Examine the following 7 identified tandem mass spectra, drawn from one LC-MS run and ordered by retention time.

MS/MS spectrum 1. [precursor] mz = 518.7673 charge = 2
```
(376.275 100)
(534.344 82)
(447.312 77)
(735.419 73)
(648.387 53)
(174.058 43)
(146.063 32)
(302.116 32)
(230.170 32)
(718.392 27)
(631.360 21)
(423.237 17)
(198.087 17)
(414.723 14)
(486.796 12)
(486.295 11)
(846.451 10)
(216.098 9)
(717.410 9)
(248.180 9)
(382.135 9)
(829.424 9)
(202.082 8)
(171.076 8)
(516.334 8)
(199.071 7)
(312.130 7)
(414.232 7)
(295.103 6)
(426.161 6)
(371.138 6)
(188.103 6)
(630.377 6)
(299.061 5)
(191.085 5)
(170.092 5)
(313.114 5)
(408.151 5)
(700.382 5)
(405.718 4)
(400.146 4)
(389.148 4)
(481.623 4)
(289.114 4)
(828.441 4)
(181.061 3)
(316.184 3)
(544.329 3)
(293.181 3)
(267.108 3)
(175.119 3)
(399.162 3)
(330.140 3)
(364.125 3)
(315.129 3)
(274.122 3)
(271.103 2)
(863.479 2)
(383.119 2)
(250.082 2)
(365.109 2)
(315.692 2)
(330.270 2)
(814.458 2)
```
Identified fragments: 376.275 [y1 +K(tmt)]; 447.312 [y2 +A]; 534.344 [y3 +S]; 648.387 [y4 +N]; 735.419 [y5 +S]; 863.479 [y6 +Q]; 174.058 [b1 +(ac)-M]; 302.116 [b2 +Q]; 389.148 [b3 +S]; 516.334 [y3-H2O]; 630.377 [y4-H2O]; 631.360 [y4-NH3]; 315.692 [y4-H2O 2+]; 316.184 [y4-NH3 2+]; 717.410 [y5-H2O]; 718.392 [y5-NH3]; 846.451 [y6-NH3]; 423.237 [y6-H2O 2+]; 371.138 [b3-H2O]; 146.063 [a1]; 274.122 [a2]; 188.103 [int QS-CO]; 198.087 [int QS-H2O]; 202.082 [int SN]; 216.098 [int QS]; 271.103 [int SNS-H2O]; 289.114 [int SNS]; 312.130 [int QSN-H2O]; 330.140 [int QSN]; 230.170 [cleaved tag]
Interpretation: (ac)-MQSNSAK(tmt)
Match probability: 99%
Formula: C39[13C]4H74N11[15N]O15S
Precursor error: -2.1 ppm
Matched intensity: 80%
Bonds covered: 6 of 6
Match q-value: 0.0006
Protein's organism: Drosophila melanogaster
Precursor neutral mass: 1035.520 Da

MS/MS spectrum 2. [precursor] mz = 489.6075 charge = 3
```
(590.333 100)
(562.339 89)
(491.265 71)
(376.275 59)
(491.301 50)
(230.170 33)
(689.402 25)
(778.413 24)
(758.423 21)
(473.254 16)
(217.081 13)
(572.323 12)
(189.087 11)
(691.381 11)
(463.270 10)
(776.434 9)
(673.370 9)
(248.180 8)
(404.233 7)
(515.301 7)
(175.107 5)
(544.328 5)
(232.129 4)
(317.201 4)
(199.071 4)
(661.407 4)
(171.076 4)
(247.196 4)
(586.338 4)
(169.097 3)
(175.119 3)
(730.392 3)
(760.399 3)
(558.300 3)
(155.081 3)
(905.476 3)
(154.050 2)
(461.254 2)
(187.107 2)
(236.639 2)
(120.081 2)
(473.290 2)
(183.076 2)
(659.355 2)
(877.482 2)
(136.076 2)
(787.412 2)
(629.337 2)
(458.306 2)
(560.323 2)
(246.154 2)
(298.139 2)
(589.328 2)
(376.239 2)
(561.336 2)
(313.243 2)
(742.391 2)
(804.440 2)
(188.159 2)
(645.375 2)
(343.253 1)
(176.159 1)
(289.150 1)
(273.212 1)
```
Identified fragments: 376.275 [y1 +K(tmt)]; 491.301 [y2 +D]; 246.154 [y2 2+]; 562.339 [y3 +A]; 691.381 [y4 +E]; 778.413 [y5 +S]; 877.482 [y6 +V]; 317.201 [b1 +(tmt)-S]; 404.233 [b2 +S]; 491.265 [b3 +S]; 590.333 [b4 +V]; 689.402 [b5 +V]; 776.434 [b6 +S]; 905.476 [b7 +E]; 473.290 [y2-H2O]; 544.328 [y3-H2O]; 673.370 [y4-H2O]; 760.399 [y5-H2O]; 473.254 [b3-H2O]; 572.323 [b4-H2O]; 758.423 [b6-H2O]; 376.239 [a2]; 463.270 [a3]; 661.407 [a5]; 169.097 [int SV-H2O]; 187.107 [int SV]; 189.087 [int SE-CO]; 199.071 [int SE-H2O]; 217.081 [int SE]; 230.170 [cleaved tag]
Interpretation: (tmt)-SSSVVSEADK(tmt)
Match probability: 99%
Formula: C56[13C]8H109N13[15N]2O23
Precursor error: -1.6 ppm
Matched intensity: 87%
Bonds covered: 9 of 9
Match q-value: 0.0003
Protein's organism: Drosophila melanogaster
Precursor neutral mass: 1465.801 Da

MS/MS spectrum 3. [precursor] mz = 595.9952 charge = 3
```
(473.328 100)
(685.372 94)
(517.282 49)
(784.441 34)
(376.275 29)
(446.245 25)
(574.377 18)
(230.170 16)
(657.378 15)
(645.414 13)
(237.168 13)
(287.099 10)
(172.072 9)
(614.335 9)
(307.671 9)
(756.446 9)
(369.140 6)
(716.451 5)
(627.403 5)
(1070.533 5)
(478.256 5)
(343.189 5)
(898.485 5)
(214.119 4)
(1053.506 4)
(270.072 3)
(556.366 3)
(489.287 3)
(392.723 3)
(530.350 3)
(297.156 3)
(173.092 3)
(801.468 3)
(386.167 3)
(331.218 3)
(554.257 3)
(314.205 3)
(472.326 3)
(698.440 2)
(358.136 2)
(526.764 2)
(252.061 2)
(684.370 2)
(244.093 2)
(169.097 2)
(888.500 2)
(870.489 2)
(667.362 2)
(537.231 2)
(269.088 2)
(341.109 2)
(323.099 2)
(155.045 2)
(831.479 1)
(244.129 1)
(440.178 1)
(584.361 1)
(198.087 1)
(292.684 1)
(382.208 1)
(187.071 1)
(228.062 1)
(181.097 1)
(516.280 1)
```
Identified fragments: 376.275 [y1 +K(tmt)]; 473.328 [y2 +P]; 237.168 [y2 2+]; 574.377 [y3 +T]; 645.414 [y4 +A]; 716.451 [y5 +A]; 831.479 [y6 +D]; 888.500 [y7 +G]; 331.218 [b1 +(tmt)-T]; 446.245 [b2 +D]; 517.282 [b3 +A]; 614.335 [b4 +P]; 685.372 [b5 +A]; 784.441 [b6 +V]; 898.485 [b7 +N]; 1070.533 [b9 +GD]; 556.366 [y3-H2O]; 627.403 [y4-H2O]; 314.205 [y4-H2O 2+]; 698.440 [y5-H2O]; 870.489 [y7-H2O]; 667.362 [b5-H2O]; 1053.506 [b9-NH3]; 489.287 [a3]; 657.378 [a5]; 756.446 [a6]; 169.097 [int AP]; 172.072 [int NG]; 173.092 [int AT]; 187.071 [int DA]; 214.119 [int VN]; 244.093 [int GDA]; 244.129 [int AAT]; 287.099 [int NGD]; 358.136 [int NGDA]; 382.208 [int PAVN]; 386.167 [int VNGD]; 554.257 [int PAVNGD]; 230.170 [cleaved tag]
Interpretation: (tmt)-TDAPAVNGDAATPK(tmt)
Match probability: 99%
Formula: C71[13C]8H130N18[15N]2O26
Precursor error: -2.0 ppm
Matched intensity: 88%
Bonds covered: 13 of 13
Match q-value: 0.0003
Protein's organism: Drosophila melanogaster
Precursor neutral mass: 1784.964 Da

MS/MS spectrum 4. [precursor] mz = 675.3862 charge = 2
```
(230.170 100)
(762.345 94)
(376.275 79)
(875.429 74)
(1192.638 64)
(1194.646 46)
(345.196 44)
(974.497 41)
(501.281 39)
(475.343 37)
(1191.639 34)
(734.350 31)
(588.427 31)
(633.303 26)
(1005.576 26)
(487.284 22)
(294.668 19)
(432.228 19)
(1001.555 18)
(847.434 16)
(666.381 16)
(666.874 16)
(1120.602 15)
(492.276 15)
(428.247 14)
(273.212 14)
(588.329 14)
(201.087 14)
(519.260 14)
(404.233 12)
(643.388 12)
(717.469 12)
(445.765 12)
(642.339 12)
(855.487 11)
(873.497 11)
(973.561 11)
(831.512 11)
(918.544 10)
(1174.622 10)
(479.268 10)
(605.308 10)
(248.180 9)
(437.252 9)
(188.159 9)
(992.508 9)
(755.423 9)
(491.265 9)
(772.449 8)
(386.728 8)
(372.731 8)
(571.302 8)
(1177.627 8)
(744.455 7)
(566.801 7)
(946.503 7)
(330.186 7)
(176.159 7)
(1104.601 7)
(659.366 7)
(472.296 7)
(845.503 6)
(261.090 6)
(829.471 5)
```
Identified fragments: 376.275 [y1 +K(tmt)]; 475.343 [y2 +V]; 588.427 [y3 +L]; 717.469 [y4 +E]; 831.512 [y5 +N]; 918.544 [y6 +S]; 1005.576 [y7 +S]; 345.196 [b1 +(tmt)-D]; 432.228 [b2 +S]; 519.260 [b3 +S]; 633.303 [b4 +N]; 762.345 [b5 +E]; 875.429 [b6 +L]; 974.497 [b7 +V]; 404.233 [a2]; 491.265 [a3]; 605.308 [a4]; 734.350 [a5]; 847.434 [a6]; 946.503 [a7]; 666.381 [p-H2O 2+]; 666.874 [p-NH3 2+]; 230.170 [cleaved tag]
Interpretation: (tmt)-DSSNELVK(tmt)
Match probability: 99%
Formula: C52[13C]8H102N12[15N]2O20
Precursor error: -1.9 ppm
Matched intensity: 56%
Bonds covered: 7 of 7
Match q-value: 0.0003
Precursor neutral mass: 1348.758 Da

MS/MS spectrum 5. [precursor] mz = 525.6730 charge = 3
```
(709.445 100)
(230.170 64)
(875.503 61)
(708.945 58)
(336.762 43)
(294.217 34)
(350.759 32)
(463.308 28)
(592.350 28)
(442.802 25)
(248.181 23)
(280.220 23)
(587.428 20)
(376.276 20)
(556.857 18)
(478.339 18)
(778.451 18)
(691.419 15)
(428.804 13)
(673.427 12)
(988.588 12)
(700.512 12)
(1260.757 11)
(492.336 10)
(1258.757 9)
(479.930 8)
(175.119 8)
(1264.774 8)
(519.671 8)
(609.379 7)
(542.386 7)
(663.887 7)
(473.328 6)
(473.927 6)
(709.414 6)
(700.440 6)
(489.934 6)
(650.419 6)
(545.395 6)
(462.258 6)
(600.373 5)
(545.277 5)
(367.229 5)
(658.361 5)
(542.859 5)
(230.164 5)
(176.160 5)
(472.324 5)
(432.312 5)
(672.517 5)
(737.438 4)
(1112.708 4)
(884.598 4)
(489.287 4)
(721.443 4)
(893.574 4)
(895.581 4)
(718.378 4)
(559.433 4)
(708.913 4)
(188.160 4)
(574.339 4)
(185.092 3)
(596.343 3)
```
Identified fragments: 376.276 [y1 +K(tmt)]; 463.308 [y2 +S]; 592.350 [y3 +E]; 691.419 [y4 +V]; 778.451 [y5 +S]; 875.503 [y6 +P]; 988.588 [y7 +L]; 587.428 [b1 +(tmt)-K(tmt)]; 294.217 [b1 2+]; 700.512 [b2 +L]; 350.759 [b2 2+]; 884.598 [b4 +PS]; 442.802 [b4 2+]; 492.336 [b5 2+ +V]; 1112.708 [b6 +E]; 556.857 [b6 2+]; 600.373 [b7 2+ +S]; 574.339 [y3-H2O]; 559.433 [a1]; 672.517 [a2]; 519.671 [p-H2O 3+]; 185.092 [int PS]; 230.170 [cleaved tag]
Interpretation: (tmt)-K(tmt)LPSVESK(tmt)
Match probability: 99%
Formula: C63[13C]12H130N13[15N]3O19
Precursor error: -2.5 ppm
Matched intensity: 48%
Bonds covered: 7 of 7
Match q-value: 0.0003
Precursor neutral mass: 1573.997 Da

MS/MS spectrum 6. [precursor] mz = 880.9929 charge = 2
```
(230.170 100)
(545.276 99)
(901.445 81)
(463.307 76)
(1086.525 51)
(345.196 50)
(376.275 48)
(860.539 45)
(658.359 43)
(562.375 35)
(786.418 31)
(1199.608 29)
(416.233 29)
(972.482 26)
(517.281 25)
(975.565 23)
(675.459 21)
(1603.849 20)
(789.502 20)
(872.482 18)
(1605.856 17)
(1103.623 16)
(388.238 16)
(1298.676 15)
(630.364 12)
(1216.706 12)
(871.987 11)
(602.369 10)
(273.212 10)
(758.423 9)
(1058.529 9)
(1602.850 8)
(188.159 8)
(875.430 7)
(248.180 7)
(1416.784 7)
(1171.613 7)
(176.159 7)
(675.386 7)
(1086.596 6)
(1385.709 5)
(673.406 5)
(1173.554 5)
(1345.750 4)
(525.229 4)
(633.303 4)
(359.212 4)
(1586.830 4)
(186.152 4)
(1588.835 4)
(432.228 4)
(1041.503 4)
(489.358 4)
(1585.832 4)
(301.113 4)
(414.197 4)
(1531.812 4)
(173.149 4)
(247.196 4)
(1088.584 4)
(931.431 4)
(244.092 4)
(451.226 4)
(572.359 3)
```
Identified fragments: 376.275 [y1 +K(tmt)]; 463.307 [y2 +S]; 562.375 [y3 +V]; 675.459 [y4 +L]; 789.502 [y5 +N]; 860.539 [y6 +A]; 975.565 [y7 +D]; 1103.623 [y8 +Q]; 1216.706 [y9 +L]; 1345.750 [y10 +E]; 1416.784 [y11 +A]; 345.196 [b1 +(tmt)-D]; 416.233 [b2 +A]; 545.276 [b3 +E]; 658.359 [b4 +L]; 786.418 [b5 +Q]; 901.445 [b6 +D]; 972.482 [b7 +A]; 1086.525 [b8 +N]; 1199.608 [b9 +L]; 1298.676 [b10 +V]; 1385.709 [b11 +S]; 1086.596 [y8-NH3]; 388.238 [a2]; 517.281 [a3]; 630.364 [a4]; 758.423 [a5]; 1058.529 [a8]; 1171.613 [a9]; 871.987 [p-H2O 2+]; 872.482 [p-NH3 2+]; 244.092 [int QD]; 301.113 [int DAN]; 414.197 [int DANL]; 230.170 [cleaved tag]
Interpretation: (tmt)-DAELQDANLVSK(tmt)
Match probability: 99%
Formula: C70[13C]8H131N17[15N]2O26
Precursor error: -0.5 ppm
Matched intensity: 85%
Bonds covered: 11 of 11
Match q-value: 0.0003
Protein's organism: Drosophila melanogaster
Precursor neutral mass: 1759.971 Da

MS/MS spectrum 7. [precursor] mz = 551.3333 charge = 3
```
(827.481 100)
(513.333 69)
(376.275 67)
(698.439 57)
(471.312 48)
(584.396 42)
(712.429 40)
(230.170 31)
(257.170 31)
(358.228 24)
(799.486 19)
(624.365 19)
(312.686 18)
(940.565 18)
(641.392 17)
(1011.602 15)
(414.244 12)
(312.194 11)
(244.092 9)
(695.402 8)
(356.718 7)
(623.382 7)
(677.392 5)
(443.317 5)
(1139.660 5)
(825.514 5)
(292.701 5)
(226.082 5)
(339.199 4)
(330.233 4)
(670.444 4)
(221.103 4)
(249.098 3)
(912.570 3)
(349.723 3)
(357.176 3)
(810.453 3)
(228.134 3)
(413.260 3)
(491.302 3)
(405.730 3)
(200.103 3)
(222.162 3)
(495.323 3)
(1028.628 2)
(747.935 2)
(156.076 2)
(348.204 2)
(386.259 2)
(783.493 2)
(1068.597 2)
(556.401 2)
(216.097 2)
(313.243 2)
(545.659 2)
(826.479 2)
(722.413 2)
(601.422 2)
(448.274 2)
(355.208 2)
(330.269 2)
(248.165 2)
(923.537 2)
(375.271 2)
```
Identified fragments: 376.275 [y1 +K(tmt)]; 513.333 [y2 +H]; 257.170 [y2 2+]; 641.392 [y3 +Q]; 712.429 [y4 +A]; 356.718 [y4 2+]; 825.514 [y5 +I]; 413.260 [y5 2+]; 1068.597 [y7 +NE]; 358.228 [b1 +(tmt)-Q]; 471.312 [b2 +I]; 584.396 [b3 +L]; 698.439 [b4 +N]; 827.481 [b5 +E]; 940.565 [b6 +I]; 1011.602 [b7 +A]; 1139.660 [b8 +Q]; 495.323 [y2-H2O]; 623.382 [y3-H2O]; 624.365 [y3-NH3]; 312.686 [y3-NH3 2+]; 695.402 [y4-NH3]; 348.204 [y4-NH3 2+]; 810.453 [b5-NH3]; 923.537 [b6-NH3]; 330.233 [a1]; 443.317 [a2]; 556.401 [a3]; 670.444 [a4]; 799.486 [a5]; 912.570 [a6]; 545.659 [p-NH3 3+]; 200.103 [int AQ]; 216.097 [int NE-CO]; 226.082 [int NE-H2O]; 228.134 [int LN]; 244.092 [int NE]; 357.176 [int LNE]; 230.170 [cleaved tag]
Interpretation: (tmt)-QILNEIAQHK(tmt)
Match probability: 99%
Formula: C68[13C]8H128N18[15N]2O20
Precursor error: -2.5 ppm
Matched intensity: 90%
Bonds covered: 9 of 9
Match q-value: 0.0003
Protein's organism: Drosophila melanogaster
Precursor neutral mass: 1650.978 Da

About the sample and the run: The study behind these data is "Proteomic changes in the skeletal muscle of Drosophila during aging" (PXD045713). The sample under study is from Drosophila melanogaster. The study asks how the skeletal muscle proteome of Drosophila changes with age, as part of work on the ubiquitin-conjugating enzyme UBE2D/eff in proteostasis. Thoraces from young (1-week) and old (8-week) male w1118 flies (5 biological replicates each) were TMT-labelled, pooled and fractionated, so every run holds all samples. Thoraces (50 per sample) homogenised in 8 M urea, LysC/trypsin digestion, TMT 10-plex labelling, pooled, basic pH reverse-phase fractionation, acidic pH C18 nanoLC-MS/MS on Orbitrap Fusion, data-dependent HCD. Sample details: run type: fraction series; strain: w1118; material: thorax (skeletal muscle), male; mixed conditions: age 1 week and 8 weeks; fraction: 4. Peptides were produced with trypsin as the protease. Setup: Orbitrap Fusion, HCD.